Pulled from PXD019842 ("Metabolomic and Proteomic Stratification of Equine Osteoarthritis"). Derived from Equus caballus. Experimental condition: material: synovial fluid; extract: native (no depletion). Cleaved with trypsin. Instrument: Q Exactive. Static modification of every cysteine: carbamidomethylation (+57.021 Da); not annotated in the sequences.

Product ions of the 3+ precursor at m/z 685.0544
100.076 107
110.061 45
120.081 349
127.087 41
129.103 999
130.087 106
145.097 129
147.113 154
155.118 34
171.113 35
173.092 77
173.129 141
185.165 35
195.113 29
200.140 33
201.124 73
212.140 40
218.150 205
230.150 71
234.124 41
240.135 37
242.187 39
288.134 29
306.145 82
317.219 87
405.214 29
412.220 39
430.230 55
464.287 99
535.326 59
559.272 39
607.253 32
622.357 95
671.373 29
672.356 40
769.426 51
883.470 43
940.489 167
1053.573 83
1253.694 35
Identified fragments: y1 at 147.11 | y2 at 218.15 | y3 at 317.22 | y4 at 464.29 | y5 at 535.33 | y6 at 622.36 | y7 at 769.43 | y8 at 883.47 | y9 at 940.49 | y10 at 1053.57 | y12 at 1253.69 | b2 at 173.09 | b4 at 430.23 | b5 at 559.27 | b6 at 672.36 | y1-H2O at 129.10 | y1-NH3 at 130.09 | y2-H2O at 200.14 | y2-NH3 at 201.12 | b4-H2O at 412.22 | a2 at 145.10 | internal-LG at 171.11 | internal-TK-H2O at 212.14 | internal-TK at 230.15 | internal-LK at 242.19 | internal-FSA-H2O at 288.13 | internal-FSA at 306.15 | internal-SAFV at 405.21 | Imm-F at 120.08
Proposed peptide: ATKEQ(deam)LKTVLGNFSAFVAK
Reliability: favoured
Other candidates: ATKEQLKTVLGNFSAFVAK isolated at M+1 (outside chance)
Either deamidation, or the instrument picked a heavier isotope.
Protein: Albumin (ALB, P35747); Protein positions: 562-580; Species: Equus caballus; Measured neutral mass: 2052.141 Da